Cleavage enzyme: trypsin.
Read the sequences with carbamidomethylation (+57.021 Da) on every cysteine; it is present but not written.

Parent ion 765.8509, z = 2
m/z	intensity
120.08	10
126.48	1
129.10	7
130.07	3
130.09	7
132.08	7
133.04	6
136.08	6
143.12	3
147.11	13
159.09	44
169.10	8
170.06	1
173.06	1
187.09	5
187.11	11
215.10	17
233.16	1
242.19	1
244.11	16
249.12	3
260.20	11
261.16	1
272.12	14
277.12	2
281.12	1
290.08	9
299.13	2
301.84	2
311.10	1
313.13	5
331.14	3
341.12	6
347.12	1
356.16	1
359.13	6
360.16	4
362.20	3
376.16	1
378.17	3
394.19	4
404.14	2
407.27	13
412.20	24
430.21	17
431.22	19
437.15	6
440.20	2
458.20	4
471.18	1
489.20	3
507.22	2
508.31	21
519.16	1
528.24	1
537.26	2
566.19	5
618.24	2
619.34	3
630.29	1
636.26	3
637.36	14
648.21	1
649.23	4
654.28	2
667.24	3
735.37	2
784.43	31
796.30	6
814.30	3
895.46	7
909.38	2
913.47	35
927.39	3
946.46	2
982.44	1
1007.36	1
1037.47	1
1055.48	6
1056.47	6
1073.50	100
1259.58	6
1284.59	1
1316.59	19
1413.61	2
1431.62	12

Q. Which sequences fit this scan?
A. VDGWCEFETFLK
Match confidence: 99%

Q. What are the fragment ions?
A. 147.11 y1+, 260.20 y2+, 407.27 y3+, 508.31 y4+, 637.36 y5+, 784.43 y6+, 913.47 y7+, 1073.50 y8+, 537.26 y8++, 1259.58 y9+, 630.29 y9++, 1316.59 y10+, 1431.62 y11+, 215.10 b2+, 272.12 b3+, 458.20 b4+, 129.10 y1-H2O+, 130.09 y1-NH3+, 242.19 y2-H2O+, 619.34 y5-H2O+, 895.46 y7-H2O+, 1055.48 y8-H2O+, 1056.47 y8-NH3+, 1413.61 y11-H2O+, 440.20 b4-H2O+, 187.11 a2+, 430.21 a4+, 173.06 internal-DG, 233.16 internal-FL-CO, 244.11 internal-GW, 249.12 internal-TF, 261.16 internal-FL, 277.12 internal-EF, 290.08 internal-CE, 347.12 internal-WC, 359.13 internal-DGW, 360.16 internal-FET-H2O, 362.20 internal-TFL, 378.17 internal-FET, 404.14 internal-GWC, 437.15 internal-CEF, 566.19 internal-CEFE, 120.08 F immonium, 133.04 C(cam) immonium, 159.09 W immonium

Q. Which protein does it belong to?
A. 3-phytase (SMACR_02975, A0A8S8ZYR7), residues 566 to 577.

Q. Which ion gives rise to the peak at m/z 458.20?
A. The peak at m/z 458.20 is the ion b4+, which here means the first 4 residues (VDGW), charge 1+.